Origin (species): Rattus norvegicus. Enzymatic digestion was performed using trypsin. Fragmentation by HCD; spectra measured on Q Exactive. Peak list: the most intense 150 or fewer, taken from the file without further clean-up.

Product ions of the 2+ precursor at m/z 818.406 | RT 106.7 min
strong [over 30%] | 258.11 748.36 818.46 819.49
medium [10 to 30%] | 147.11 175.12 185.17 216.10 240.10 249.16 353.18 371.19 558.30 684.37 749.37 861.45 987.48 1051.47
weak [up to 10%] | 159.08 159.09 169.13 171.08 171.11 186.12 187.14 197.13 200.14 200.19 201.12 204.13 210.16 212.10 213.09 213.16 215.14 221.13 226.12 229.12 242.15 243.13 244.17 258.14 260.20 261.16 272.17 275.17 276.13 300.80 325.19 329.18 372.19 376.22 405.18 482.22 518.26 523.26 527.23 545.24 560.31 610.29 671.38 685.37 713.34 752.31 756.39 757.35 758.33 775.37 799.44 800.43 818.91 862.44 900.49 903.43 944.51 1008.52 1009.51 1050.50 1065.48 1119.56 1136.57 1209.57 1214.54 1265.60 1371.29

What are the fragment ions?
147.11 y1 +K
204.13 y2 +G
275.17 y3 +A
376.22 y4 +T
523.26 y5 +M(+15.99)
748.36 y7 +PQ
861.45 y8 +I
1008.52 y9 +F
1136.57 y10 +Q
1265.60 y11 +E
258.11 b2 +EQ
371.19 b3 +I
775.37 b6 +EQF
186.12 y2-H2O
258.14 y3-NH3
684.37 y7-CH4SO
1119.56 y10-NH3
240.10 b2-H2O
353.18 b3-H2O
482.22 b4-H2O
610.29 b5-H2O
757.35 b6-H2O
758.33 b6-NH3
405.18 int(EQF)
518.26 int(IEQF)
545.24 int(PQM(+15.99)TA)
685.37 y7-CH4SO isotope
749.37 y7 isotope

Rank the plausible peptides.
EQIEQFIPQM(+15.99)TAGK [very high, 99%]